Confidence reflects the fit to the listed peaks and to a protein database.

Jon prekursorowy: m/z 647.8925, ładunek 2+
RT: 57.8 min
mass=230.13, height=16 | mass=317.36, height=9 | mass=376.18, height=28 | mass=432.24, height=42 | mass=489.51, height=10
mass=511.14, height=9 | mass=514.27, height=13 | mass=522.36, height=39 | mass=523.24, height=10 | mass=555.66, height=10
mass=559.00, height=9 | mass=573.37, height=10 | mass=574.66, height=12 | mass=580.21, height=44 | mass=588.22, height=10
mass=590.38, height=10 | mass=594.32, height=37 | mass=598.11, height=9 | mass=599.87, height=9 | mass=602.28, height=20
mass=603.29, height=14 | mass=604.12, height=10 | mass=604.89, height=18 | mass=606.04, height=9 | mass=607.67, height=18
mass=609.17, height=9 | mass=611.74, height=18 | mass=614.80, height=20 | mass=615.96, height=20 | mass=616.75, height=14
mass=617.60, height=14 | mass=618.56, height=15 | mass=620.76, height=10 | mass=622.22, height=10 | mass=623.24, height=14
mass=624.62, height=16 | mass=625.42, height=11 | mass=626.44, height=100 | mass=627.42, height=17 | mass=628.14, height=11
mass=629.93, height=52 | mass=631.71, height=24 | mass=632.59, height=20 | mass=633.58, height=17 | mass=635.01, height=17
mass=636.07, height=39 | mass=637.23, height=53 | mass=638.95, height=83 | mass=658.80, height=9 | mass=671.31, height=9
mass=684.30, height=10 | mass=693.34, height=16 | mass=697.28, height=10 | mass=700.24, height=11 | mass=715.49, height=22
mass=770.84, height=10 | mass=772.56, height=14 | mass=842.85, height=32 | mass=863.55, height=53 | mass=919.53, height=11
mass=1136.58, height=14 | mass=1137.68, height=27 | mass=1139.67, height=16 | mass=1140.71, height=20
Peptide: [TMT6plex]-SDK[Acetyl]LGFK[TMT6plex]
Estimated confidence: very strong
Calculated monoisotopic mass: 1293.7698 Da; Intensity explained: 27%; Residues whose order the peaks leave open: none
Peak assignments: 376.18: y1 | 580.21: y3 | 693.34: y4 | 863.55: y5 | 317.36: b1 | 432.24: b2 | 602.28: b3 | 715.49: b4 | 772.56: b5 | 919.53: b6 | 697.28: b4-H2O | 638.95: p-H2O++

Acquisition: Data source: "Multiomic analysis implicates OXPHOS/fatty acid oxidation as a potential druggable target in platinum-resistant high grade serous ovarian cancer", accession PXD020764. Derived from Homo sapiens. Experimental condition: material: cells; health: high grade serous ovarian cancer; extract: acetyl-lysine peptide enrichment (acetylome); multiplexed conditions: cell line pairs (platinum-sensitive and resistant), carboplatin 8 h, 24 h or vehicle, plus bridge channel. Proteolysis: trypsin. Mass spectrometer Orbitrap Fusion, fragmentation CID. Fragment tolerance: 0.5 m/z.